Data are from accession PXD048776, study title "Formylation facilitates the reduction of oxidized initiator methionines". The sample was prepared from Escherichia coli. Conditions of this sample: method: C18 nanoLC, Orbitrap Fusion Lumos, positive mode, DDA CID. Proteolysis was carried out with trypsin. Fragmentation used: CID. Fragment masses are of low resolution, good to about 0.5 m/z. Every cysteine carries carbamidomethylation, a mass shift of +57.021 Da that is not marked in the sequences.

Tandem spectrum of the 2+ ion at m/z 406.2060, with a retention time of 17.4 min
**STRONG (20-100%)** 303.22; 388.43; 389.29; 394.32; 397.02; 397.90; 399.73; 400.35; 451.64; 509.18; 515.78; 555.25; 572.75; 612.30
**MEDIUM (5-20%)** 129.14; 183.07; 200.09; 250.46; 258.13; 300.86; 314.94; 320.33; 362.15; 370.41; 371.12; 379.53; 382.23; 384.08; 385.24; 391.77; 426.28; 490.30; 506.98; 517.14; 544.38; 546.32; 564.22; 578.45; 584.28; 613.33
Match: AQGHDVGK
How sure: 98%
Also possible: none close
Modifications: none | Elemental formula: C33H54N12O12 | Calculated monoisotopic mass: 810.3984 Da | Mass error: -1.2 ppm | Matched intensity: 30% | Bond coverage: 4 of 7 | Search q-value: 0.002 | Taxon: Escherichia coli | Neutral mass: 810.397 Da | Termini: one end was not made by the enzyme | Stretches of unproven order: A1-Q2, V6-K8
Marked peaks: 129.14: y1-H2O | 183.07: b2-NH3 | 200.09: b2 | 303.22: y3 | 394.32: b4 | 397.02: parent-H2O(2+) | 509.18: b5 | 555.25: y5 | 612.30: y6 | 613.33: y6 M+1